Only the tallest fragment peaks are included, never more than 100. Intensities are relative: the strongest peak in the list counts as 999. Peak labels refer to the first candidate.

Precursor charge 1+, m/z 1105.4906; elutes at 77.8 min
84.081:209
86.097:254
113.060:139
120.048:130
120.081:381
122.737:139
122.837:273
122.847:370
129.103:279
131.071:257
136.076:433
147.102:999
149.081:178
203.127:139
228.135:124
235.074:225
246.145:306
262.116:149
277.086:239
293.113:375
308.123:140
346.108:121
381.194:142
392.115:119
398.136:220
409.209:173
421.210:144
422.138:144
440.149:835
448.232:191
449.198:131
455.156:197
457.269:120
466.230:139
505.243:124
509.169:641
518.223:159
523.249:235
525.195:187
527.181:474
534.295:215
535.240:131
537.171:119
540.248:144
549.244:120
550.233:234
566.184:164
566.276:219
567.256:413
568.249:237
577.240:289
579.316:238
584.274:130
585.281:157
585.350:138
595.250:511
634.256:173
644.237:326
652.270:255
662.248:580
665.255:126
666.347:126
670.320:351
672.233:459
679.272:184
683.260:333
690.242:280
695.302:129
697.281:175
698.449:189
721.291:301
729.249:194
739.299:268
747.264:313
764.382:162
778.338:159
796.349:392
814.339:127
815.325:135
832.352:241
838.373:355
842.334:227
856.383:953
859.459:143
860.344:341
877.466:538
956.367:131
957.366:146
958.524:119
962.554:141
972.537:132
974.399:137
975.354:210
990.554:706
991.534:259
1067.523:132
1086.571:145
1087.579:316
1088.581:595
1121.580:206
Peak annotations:
  246.145 y2+
  579.316 y5+
  666.347 y6+
  293.113 b2+
  440.149 b3+
  527.181 b4+
  690.242 b5+
  747.264 b6+
  860.344 b7+
  974.399 b8+
  228.135 y2-H2O+
  796.349 y7-NH3+
  509.169 b4-H2O+
  672.233 b5-H2O+
  729.249 b6-H2O+
  842.334 b7-H2O+
  957.366 b8-NH3+
  662.248 a5+
  832.352 a7+
  308.123 int. SYG
  398.136 int. M[Oxidation]SY
  421.210 int. SYGL
  455.156 int. M[Oxidation]SYG
  86.097 L/I immonium
  136.076 Y immonium
Suggested sequence: YEM[Oxidation]SYGLNI - near certain
Mods: oxidation on M3
Molecular formula: C49H72N10O17S
Calculated monoisotopic mass: 1104.4798 Da
Share of listed intensity explained: 31%
Bond coverage: 7 of 8
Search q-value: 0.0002
Neutral mass: 1104.483 Da
Order not fixed by the main ion series: Y1-E2

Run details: The biological source of the sample is Homo sapiens. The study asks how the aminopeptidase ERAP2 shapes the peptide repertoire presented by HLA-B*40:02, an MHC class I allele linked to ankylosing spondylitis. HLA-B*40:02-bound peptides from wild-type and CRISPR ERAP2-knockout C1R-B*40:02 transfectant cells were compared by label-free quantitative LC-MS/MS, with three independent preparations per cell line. Sample details: strain: HMy2.C1R transfected with HLA-B*40:02; material: B lymphoblastoid cells; extract: HLA class I-bound peptides (W6/32 immunoaffinity, acid elution). Peptides analyzed as is, no protease digest. Run on Q Exactive, fragmented with HCD.